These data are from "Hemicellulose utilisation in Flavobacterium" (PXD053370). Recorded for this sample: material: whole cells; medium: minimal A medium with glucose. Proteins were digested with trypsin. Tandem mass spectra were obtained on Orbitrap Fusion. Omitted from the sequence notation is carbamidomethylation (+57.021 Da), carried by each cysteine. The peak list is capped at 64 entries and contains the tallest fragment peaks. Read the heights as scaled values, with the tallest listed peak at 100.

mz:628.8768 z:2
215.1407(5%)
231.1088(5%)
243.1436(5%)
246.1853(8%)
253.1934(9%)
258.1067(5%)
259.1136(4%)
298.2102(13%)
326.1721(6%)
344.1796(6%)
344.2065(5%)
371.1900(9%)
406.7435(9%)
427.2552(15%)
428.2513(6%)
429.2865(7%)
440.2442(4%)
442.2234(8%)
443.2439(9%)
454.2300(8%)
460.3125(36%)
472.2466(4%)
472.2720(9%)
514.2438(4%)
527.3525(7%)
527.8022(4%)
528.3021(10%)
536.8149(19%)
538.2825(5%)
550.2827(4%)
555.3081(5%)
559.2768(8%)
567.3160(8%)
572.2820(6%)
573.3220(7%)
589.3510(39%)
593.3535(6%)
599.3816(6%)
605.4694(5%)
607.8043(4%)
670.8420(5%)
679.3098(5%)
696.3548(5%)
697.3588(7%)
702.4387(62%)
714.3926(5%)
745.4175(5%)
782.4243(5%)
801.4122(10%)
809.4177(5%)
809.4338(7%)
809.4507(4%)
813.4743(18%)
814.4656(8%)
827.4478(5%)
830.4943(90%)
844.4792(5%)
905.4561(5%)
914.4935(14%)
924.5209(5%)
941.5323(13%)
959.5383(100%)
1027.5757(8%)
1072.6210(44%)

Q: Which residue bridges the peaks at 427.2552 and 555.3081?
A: Spacing 128.0529 -> glutamine (Q), residue mass 128.0586.

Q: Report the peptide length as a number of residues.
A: Length: 11 residues.

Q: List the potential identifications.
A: ALLEQIETIVK
Est. probability: 0.99

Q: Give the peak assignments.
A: {"y8": 959.5383, "y7": 830.4943, "y6": 702.4387, "y9": 1072.6210, "y5": 589.3510, "y4": 460.3125, "y9++": 536.8149, "y7-NH3": 813.4743, "b4": 427.2552, "b3": 298.2102, "y8-H2O": 941.5323, "y9-NH3++": 528.3021, "internal LEQ": 371.1900, "y7-H2O++": 406.7435, "y2": 246.1853, "internal IET-H2O": 326.1721, "y10++": 593.3535, "internal IET": 344.1796, "b5": 555.3081, "internal EQ": 258.1067, "b5-NH3": 538.2825, "y9-H2O++": 527.8022}

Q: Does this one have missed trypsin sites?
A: No.

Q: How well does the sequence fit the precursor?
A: +0.2 ppm, based on a calculated m/z of 628.8767.

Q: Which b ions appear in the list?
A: b3, b4 and b5.

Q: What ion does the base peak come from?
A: It is y8 at m/z 959.5383: the last 8 residues (EQIETIVK), charge 1+.